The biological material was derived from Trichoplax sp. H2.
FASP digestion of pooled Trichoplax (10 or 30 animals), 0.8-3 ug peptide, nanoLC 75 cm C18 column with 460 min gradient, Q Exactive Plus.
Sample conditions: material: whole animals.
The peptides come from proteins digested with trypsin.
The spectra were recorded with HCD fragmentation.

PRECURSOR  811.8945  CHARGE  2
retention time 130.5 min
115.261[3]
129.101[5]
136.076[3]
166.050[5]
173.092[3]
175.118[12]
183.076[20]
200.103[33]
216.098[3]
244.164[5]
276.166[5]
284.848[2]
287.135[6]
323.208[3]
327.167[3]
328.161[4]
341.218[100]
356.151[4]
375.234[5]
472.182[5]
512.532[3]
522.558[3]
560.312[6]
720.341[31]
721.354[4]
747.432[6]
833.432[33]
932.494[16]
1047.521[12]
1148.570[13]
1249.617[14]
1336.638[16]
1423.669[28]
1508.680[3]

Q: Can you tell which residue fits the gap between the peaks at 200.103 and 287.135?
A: Peak-to-peak difference 87.032; matches serine (S), residue mass 87.032.

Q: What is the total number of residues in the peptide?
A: 15 residues.

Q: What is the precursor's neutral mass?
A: 1621.774 Da, where the mass equals 2 times (m/z − 1.00728).

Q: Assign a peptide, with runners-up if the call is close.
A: {"AQSSTTDVIC[Carbamidomethyl]NAVTR": 0.99}

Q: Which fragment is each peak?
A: y1 175.118; y2 276.166; y3 375.234; y5 560.312; y6 720.341; y7 833.432; y8 932.494; y9 1047.521; y10 1148.570; y11 1249.617; y12 1336.638; y13 1423.669; b2 200.103; b3 287.135; b2-NH3 183.076; b4-H2O 356.151; int. QS 216.098

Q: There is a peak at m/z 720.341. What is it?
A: The peak at m/z 720.341 is assigned to y6, which represents the last 6 residues (CNAVTR), charge 1+.